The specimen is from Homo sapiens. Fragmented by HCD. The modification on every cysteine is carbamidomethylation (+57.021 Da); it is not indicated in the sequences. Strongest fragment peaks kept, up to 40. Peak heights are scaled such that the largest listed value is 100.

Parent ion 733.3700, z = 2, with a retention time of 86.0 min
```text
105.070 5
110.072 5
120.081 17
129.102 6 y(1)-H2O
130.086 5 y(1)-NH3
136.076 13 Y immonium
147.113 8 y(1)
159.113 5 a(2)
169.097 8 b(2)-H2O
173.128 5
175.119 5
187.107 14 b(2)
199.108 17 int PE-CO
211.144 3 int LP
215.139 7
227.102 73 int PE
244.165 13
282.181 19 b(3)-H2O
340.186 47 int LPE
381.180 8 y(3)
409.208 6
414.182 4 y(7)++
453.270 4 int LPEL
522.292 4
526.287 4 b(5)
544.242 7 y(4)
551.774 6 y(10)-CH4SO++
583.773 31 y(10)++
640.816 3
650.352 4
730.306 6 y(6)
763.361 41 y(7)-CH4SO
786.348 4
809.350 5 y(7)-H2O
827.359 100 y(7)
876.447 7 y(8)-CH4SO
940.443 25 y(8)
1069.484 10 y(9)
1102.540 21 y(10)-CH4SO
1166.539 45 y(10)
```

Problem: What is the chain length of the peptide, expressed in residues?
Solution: The peptide is 13 residues long.

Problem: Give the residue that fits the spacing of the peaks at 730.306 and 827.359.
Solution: The observed gap, 97.053, agrees with the residue mass of proline (P), 97.053.

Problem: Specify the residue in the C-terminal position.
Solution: It is lysine (K).

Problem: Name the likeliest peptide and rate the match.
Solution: VSLPELPGEYSM[Oxidation]K 0.90